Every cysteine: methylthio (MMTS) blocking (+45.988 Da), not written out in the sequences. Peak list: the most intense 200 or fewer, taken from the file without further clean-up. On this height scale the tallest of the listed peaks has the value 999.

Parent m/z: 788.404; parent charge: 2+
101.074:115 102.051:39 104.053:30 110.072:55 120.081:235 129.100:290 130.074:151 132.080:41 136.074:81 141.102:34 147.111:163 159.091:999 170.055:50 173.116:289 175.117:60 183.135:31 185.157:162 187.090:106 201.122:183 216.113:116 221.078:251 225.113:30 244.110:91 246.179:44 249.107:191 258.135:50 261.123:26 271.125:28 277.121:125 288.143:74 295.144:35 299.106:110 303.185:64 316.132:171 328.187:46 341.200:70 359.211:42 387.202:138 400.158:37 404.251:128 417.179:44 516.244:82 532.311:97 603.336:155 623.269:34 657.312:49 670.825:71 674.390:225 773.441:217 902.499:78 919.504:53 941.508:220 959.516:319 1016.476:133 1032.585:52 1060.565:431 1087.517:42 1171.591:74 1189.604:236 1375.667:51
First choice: SLWETGEVAAQSAVK
Est. probability: 99%
Mods: none
Monoisotopic mass: 1574.7940 Da
Protein: Lymphocyte-specific protein 1 pseudo 1 (LSP1P1, A0A8V1A0S3)
Precursor neutral mass: 1574.793 Da
Order not shown by the fragments: S1-L2, S12-A13
Peaks accounted for: y1 at 147.11, W immonium at 159.09, b2 at 201.12, y2 at 246.18, a3 at 359.21, b3 at 387.20, y4 at 404.25, WET internal at 417.18, b4 at 516.24, y5 at 532.31, y6 at 603.34, y7 at 674.39, y8 at 773.44, y9 at 902.50, y10-H2O at 941.51, y10 at 959.52, y11 at 1060.57, y12-H2O at 1171.59, y12 at 1189.60, y13 at 1375.67

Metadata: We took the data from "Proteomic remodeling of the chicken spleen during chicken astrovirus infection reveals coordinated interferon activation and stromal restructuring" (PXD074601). The material is from Gallus gallus. Experimental condition: strain: specific-pathogen-free White Leghorn; material: spleen; time: 4 days post-infection. The proteins had been digested by trypsin. The data come from Q Exactive.